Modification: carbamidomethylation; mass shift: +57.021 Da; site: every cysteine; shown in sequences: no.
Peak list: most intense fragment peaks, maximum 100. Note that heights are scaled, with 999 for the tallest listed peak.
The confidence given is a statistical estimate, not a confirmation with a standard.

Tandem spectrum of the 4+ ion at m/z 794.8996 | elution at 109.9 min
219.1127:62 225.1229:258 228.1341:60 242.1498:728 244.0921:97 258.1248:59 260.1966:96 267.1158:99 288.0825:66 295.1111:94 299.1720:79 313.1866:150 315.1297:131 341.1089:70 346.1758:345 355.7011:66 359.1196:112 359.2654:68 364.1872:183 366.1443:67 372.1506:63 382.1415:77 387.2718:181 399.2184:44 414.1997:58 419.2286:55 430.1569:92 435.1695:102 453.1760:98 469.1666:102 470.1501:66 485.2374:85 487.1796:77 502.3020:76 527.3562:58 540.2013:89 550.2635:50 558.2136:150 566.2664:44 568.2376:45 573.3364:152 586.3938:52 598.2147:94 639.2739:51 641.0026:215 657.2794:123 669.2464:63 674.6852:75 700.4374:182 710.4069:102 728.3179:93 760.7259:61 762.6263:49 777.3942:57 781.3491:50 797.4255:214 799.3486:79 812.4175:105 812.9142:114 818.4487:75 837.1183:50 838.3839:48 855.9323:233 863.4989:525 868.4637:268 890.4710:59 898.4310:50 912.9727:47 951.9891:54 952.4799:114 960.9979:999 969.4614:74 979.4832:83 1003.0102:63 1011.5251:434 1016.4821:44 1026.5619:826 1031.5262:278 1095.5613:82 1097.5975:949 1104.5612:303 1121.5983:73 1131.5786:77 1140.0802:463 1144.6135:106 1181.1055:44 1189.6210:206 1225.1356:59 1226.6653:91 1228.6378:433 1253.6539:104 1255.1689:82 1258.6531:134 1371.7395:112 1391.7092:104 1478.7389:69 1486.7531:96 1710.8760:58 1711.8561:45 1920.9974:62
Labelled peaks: 960.9979 y17++ | 242.1498 b2 | 1140.0802 y20++ | 1011.5251 y18++ | 1104.5612 y19++ | 1031.5262 y9 | 868.4637 y8 | 225.1229 b2-NH3 | 855.9323 y15++ | 641.0026 y17+++ | 797.4255 y7 | 1189.6210 y21++ | 387.2718 y3 | 573.3364 y5 | 313.1866 b3 | 1258.6531 y11 | 315.1297 int DAGA | 812.9142 y14++ iso1 | 952.4799 y17-NH3++ | 1371.7395 y12 | 359.1196 int AGDD | 1144.6135 y10 | 812.4175 y14++ | 1253.6539 y23++ | 244.0921 int AGD | 1486.7531 y13 | 728.3179 b8 | 485.2374 b5 | 1095.5613 y19-H2O++ | 299.1720 int AGAV | 799.3486 b9 | 1131.5786 y20-NH3++ | 502.3020 y4 | 674.6852 y18+++ | 969.4614 b11 | 288.0825 int GDD | 355.7011 y6++ | 1003.0102 y18-NH3++ | 372.1506 int QAGD | 1920.9974 y17 | 228.1341 int LN | 258.1248 int AW | 1225.1356 y22++ | 1710.8760 y15 | 951.9891 y17-H2O++ | 781.3491 b9-H2O | 550.2635 int PISHD | 898.4310 b10 | 1181.1055 y21-NH3++ | 399.2184 y7++
Proposed sequence: LQAGDDAGAVAWTPISHDLNLYASHADIVR, 99%
Modifications: none | Molecular formula: C140H214N40O45 | Precursor error: +0.2 ppm | Matched intensity: 54% | Bonds covered: 23 of 29 | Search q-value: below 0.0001 | Organism: Nematostella vectensis | Neutral mass: 3175.569 Da | Order not shown by the fragments: L1-Q2, G4-D5, D6-A7, P14-I15, I28-R30

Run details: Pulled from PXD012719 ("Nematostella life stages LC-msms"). In terms of species, the sample is from Nematostella vectensis. Digestion was done with trypsin. Tandem mass spectra were obtained on Q Exactive by means of HCD fragmentation.